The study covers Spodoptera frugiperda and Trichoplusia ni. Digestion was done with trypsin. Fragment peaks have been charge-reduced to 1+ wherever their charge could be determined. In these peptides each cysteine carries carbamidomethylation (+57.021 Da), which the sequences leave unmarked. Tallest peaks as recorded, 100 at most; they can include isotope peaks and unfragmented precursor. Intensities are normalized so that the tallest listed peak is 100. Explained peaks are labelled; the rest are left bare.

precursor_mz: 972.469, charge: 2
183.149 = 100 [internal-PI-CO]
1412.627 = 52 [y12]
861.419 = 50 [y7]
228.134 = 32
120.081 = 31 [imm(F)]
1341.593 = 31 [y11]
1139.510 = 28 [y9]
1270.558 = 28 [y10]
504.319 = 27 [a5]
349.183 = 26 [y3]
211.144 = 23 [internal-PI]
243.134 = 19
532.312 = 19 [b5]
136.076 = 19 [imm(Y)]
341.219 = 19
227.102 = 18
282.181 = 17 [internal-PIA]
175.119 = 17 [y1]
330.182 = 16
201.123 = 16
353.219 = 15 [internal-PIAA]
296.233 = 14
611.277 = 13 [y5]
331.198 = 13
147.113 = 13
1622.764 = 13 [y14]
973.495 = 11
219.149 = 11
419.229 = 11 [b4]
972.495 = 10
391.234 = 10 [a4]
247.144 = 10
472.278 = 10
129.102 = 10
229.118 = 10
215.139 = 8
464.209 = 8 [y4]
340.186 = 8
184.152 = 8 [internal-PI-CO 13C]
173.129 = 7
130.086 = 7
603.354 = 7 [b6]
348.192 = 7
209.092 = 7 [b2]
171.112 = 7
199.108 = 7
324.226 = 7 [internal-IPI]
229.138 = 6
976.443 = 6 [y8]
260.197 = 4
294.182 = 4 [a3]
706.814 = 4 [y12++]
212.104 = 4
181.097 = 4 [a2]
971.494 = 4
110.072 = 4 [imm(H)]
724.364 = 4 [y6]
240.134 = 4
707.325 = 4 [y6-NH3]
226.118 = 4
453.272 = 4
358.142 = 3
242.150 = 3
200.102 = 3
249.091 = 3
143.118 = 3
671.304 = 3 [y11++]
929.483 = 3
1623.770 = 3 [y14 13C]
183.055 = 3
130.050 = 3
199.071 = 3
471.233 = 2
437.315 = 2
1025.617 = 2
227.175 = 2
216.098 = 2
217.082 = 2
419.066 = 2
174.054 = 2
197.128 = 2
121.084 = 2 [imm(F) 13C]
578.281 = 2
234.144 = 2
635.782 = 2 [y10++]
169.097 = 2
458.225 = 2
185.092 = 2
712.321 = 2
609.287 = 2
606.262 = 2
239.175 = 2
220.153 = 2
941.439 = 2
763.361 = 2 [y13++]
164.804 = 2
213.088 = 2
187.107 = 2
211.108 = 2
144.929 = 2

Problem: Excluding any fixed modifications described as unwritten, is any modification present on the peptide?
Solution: Yes, modified as follows: cyclisation to pyroglutamate on the N-terminus.

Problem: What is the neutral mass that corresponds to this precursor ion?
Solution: With 1.00728 as the proton mass, (m/z − 1.00728) × 2 = 1942.923 Da.

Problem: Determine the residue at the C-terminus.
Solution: It is arginine (R).

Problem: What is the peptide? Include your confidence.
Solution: (-17.03)-QPIPIAAMYDHLFDSSR, 99%

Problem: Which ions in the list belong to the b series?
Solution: b2, b4, b5 and b6.